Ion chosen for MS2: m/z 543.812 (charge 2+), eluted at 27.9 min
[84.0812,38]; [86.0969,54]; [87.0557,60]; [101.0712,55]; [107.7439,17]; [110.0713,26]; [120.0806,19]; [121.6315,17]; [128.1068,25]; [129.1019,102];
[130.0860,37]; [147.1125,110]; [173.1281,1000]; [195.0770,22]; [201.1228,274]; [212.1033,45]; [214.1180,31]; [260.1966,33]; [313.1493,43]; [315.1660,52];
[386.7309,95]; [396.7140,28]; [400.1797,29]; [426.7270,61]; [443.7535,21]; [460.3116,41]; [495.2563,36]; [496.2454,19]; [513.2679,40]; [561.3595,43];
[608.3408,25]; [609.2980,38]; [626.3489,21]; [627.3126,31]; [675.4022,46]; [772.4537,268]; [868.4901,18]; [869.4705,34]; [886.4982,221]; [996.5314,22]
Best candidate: TVNPNTSLIK
Conf.: 0.99
Chemical formula: C47H83N13O16; Monoisotopic mass: 1085.6081 Da; Bonds covered: 7 of 9; From protein: Ribosomal protein L35Ae (ASPBRDRAFT_26215, A0A1L9UVP2); Protein's organism: Aspergillus brasiliensis; Stretches of unproven order: T1-V2, S7-L8
Explained peaks:
y1	147.11
y2	260.20
y4	460.31
y5	561.36
y6	675.40
y7	772.45
y7^2	386.73
y8	886.50
y8^2	443.75
b2	201.12
b3	315.17
b6	627.31
y1-18	129.10
y1-17	130.09
y8-18	868.49
y8-17	869.47
b6-18	609.30
a2	173.13
internal-NP	212.10
internal-VN	214.12
internal-PNT	313.15
internal-PNTS	400.18
internal-PNTSL	513.27
internal-PNTSLI	626.35
immonium K-17	84.08
immonium L/I	86.10
immonium N	87.06

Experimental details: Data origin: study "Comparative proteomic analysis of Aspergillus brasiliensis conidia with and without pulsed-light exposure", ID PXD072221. Origin (species): Aspergillus brasiliensis CBS 101740. Sample conditions: strain: CBS 101740; material: conidia; treatment: pulsed light; dose: 1.24 J/cm2. Digested with trypsin. Source instrument: Q Exactive HF.